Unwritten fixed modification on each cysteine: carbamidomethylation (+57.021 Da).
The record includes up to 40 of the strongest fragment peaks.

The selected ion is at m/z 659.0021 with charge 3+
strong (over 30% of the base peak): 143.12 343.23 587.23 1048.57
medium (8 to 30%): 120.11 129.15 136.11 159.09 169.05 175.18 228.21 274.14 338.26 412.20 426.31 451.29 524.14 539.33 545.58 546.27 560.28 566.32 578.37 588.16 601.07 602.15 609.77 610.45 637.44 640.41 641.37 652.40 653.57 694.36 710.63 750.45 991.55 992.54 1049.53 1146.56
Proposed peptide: unknown
Neutral mass: 1973.984 Da

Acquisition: Species: Homo sapiens. Sample conditions: material: fresh frozen brain tissue; clinical group: normal brain. What were the spectra measured on? Orbitrap Fusion Lumos. Expect fragment mass errors of up to 0.5 m/z.